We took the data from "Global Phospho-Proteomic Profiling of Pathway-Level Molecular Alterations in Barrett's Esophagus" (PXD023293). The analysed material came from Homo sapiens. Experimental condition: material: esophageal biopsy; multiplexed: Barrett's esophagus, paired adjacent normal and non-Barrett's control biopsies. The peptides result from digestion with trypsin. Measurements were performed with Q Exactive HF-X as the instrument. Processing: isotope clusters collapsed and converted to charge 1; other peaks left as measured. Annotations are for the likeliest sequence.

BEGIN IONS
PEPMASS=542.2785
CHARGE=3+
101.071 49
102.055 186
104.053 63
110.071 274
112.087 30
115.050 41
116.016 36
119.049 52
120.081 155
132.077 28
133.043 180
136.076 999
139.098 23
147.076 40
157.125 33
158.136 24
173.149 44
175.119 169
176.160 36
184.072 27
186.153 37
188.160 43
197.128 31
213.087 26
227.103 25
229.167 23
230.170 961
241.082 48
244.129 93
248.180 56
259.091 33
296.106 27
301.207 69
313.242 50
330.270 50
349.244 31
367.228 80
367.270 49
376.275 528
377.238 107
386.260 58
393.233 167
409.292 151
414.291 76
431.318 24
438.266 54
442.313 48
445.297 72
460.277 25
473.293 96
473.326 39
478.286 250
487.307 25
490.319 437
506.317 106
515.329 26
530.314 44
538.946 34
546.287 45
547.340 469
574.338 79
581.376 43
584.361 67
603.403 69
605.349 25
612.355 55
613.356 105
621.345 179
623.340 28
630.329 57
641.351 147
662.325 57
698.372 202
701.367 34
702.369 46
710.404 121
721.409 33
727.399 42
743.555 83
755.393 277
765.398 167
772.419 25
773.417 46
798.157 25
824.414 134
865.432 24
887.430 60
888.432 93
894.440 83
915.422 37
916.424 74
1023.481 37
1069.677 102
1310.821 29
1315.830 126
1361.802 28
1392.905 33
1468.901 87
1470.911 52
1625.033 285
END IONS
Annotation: immonium F (120.081), immonium C(cam) (133.043), immonium Y (136.076), tag ion (230.170), a1 (349.244), y1 (376.275), b1 (377.238), b2-H2O (460.277), y2-NH3 (473.293), b2 (478.286), y2 (490.319), y3-NH3 (530.314), y3 (547.340), a3 (613.356), b3-H2O (623.340), b3 (641.351), b4 (698.372), y4 (710.404), a5 (727.399), b5 (755.393), a6 (887.430), b6 (915.422)
Hits: {"[TMT6plex]-FTYGGC[Carbamidomethyl]YGNK[TMT6plex]": "99%"}
Modifications: a TMT 6/10/11-plex tag on the N-terminus, carbamidomethylation on C6 and a TMT 6/10/11-plex tag on K10 | Elemental formula: C68[13C]8H111N15[15N]2O20S | Cleavages seen: 9 of 9 | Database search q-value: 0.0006 | Species: Homo sapiens